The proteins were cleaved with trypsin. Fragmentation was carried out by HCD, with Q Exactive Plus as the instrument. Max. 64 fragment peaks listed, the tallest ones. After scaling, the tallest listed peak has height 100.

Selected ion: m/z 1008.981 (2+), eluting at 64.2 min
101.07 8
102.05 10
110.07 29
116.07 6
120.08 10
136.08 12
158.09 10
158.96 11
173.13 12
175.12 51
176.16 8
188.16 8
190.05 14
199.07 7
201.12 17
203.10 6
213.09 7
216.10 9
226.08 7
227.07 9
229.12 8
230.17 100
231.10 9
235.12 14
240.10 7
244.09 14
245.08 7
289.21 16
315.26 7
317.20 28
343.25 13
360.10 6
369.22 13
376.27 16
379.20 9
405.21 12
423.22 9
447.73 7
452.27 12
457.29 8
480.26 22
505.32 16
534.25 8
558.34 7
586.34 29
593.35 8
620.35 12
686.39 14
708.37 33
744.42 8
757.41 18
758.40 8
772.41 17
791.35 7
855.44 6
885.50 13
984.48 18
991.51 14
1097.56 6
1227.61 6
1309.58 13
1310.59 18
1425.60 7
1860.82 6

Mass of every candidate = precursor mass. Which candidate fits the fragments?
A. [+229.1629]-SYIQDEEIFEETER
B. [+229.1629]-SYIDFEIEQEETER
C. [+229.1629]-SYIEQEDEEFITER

Answer: B

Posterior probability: 0.99
Explained peaks: 101.07 imm. Q, 102.05 imm. E, 120.08 imm. F, 136.08 imm. Y, 158.09 y1-NH3, 175.12 y1, 230.17 whole tag, 289.21 a1, 317.20 b1, 405.21 y3, 452.27 a2, 480.26 b2, 534.25 y4, 593.35 b3, 708.37 b4, 791.35 y6, 855.44 b5, 984.48 b6, 1097.56 b7, 1309.58 y10, 1310.59 y10 isotope